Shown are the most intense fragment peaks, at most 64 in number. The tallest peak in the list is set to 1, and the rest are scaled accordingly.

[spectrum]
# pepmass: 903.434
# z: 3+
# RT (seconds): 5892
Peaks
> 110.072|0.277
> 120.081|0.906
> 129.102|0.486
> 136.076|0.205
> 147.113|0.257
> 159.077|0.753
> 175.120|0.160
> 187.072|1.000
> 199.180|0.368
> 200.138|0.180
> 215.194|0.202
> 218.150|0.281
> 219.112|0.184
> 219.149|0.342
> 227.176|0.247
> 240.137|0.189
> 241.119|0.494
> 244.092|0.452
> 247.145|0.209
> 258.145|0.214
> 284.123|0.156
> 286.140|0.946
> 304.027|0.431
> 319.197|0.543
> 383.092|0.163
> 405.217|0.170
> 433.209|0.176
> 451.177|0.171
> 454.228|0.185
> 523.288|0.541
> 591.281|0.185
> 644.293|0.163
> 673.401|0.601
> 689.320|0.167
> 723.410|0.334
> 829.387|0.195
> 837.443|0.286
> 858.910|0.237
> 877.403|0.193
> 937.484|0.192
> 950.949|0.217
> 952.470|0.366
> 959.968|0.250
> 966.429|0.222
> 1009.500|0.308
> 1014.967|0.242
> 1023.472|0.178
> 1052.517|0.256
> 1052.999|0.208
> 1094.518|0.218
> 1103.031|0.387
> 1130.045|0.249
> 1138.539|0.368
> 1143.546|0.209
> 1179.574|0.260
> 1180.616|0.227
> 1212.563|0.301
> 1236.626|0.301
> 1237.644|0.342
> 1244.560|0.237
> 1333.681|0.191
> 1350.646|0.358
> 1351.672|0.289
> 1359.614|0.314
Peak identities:
147.113: y1+
218.150: y2+
319.197: y3+
523.288: y5+
723.410: y7+
837.443: y8+
952.470: y9+
1350.646: y13+
858.910: y16++
1052.517: y20++
1103.031: y21++
1138.539: y22++
187.072: b2+
286.140: b3+
433.209: b4+
129.102: y1-H2O+
200.138: y2-H2O+
950.949: y18-NH3++
1094.518: y21-NH3++
1130.045: y22-NH3++
1212.563: b12-H2O+
159.077: a2+
258.145: a3+
219.112: int. FA
219.149: int. VF-CO
247.145: int. VF
110.072: immonium H
120.081: immonium F
Top hit: N(+0.98)AVFATSVSNTHQGNNIDNSLGFTAK - confident
Mods: deamidation on N1
Theoretical neutral mass: 2707.2838 Da
Matched intensity: 55%
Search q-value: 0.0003
Neutral mass: 2707.280 Da

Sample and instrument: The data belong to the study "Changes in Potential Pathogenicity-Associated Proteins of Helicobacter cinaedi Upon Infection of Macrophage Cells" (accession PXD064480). The sample comes from Helicobacter cinaedi CCUG 18818 = ATCC BAA-847. Conditions of this sample: strain: ATCC BAA-847. The digest was prepared with trypsin. Measured on Q Exactive HF.